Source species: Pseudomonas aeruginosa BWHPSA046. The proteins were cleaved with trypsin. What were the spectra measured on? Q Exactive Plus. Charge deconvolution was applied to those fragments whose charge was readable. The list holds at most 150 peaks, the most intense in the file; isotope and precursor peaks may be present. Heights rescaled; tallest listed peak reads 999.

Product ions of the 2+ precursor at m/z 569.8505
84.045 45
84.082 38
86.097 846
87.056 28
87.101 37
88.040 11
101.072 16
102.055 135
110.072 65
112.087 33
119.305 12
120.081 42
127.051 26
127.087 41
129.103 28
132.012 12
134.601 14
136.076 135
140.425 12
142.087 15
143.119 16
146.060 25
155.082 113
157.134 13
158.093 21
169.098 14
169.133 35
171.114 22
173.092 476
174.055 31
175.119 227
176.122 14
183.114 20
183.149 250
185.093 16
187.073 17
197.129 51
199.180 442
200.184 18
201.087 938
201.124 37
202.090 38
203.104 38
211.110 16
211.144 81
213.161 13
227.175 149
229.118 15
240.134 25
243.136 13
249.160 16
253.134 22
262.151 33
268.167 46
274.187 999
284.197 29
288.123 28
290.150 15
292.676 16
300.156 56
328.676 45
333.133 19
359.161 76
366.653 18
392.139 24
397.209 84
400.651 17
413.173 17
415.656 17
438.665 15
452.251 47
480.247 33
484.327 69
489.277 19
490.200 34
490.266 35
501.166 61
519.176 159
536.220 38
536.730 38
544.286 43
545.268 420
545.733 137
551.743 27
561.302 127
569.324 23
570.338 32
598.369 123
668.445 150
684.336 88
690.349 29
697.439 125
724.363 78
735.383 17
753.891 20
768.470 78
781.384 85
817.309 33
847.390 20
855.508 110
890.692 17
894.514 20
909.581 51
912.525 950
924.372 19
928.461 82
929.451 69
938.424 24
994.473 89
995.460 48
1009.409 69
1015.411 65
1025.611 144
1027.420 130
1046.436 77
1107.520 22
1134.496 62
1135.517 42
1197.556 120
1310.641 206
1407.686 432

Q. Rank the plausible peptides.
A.
  ILGSAVNPVLR (0.99)

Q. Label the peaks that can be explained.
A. [(86.097, "imm. L/I"), (87.056, "imm. N"), (87.101, "imm. L/I M+1"), (112.087, "imm. R-NH3"), (158.093, "y1-NH3"), (175.119, "y1"), (176.122, "y1 M+1"), (199.180, "a2"), (200.184, "a2 M+1"), (227.175, "b2"), (284.197, "b3"), (484.327, "y4"), (598.369, "y5"), (697.439, "y6"), (768.470, "y7"), (855.508, "y8"), (894.514, "y9-H2O"), (912.525, "y9"), (1025.611, "y10")]

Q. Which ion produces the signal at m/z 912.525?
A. Identity of m/z 912.525: y9 - the last 9 residues (GSAVNPVLR), charge 1+.

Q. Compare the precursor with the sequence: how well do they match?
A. Taking 569.8508 as the calculated m/z, the error equals -0.5 ppm.

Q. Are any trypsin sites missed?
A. It has none.

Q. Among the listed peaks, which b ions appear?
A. b2 and b3.